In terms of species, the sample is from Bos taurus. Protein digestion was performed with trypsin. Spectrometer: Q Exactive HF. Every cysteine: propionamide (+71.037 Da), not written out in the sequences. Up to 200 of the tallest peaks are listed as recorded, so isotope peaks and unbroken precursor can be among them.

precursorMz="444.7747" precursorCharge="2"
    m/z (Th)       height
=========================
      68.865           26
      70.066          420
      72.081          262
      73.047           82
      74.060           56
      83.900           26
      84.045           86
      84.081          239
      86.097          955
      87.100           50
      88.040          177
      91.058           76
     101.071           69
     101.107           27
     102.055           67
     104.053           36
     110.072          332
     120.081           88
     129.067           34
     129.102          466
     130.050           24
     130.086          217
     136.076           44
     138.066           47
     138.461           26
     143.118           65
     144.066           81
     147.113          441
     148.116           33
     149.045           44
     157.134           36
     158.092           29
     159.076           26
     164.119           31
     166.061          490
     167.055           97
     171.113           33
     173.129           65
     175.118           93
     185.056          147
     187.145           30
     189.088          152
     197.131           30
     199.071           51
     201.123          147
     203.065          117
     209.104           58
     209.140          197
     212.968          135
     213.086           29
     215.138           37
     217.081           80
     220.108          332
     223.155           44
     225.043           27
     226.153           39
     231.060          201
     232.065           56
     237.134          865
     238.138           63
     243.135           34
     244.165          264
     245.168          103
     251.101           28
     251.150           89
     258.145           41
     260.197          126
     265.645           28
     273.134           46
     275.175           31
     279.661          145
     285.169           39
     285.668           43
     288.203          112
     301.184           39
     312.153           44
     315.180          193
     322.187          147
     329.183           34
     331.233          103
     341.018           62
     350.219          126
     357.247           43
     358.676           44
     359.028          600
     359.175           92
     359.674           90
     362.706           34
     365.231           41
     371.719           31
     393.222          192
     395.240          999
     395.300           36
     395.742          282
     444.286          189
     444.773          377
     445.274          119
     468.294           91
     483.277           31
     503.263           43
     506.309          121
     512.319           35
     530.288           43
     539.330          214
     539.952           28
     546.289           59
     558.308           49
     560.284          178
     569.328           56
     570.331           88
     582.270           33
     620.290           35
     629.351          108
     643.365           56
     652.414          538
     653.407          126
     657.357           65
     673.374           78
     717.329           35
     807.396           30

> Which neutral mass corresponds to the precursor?
The expression (m/z − 1.00728) × 2 evaluates to 887.535 Da.

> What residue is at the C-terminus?
Lysine [K].

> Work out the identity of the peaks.
147.113: y1+
260.197: y2+
331.233: y3+
468.294: y4+
539.330: y5+
652.414: y6+
395.240: y7++
237.134: b2+
350.219: b3+
279.661: b5++
629.351: b6+
315.180: b6++
371.719: b7++
129.102: y1-H2O+
130.086: y1-NH3+
209.140: a2+
444.773: parent++
209.104: internal AH
223.155: internal HL-CO
251.150: internal HL
322.187: internal HLA
393.222: internal LAHA
72.081: imm V
84.081: imm K-NH3
86.097: imm L/I
101.107: imm K
110.072: imm H
87.100: imm L/I isotope
148.116: y1+ isotope
238.138: b2+ isotope
395.742: y7++ isotope
445.274: parent++ isotope

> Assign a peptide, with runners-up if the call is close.
VHLAHALK - secure, 99%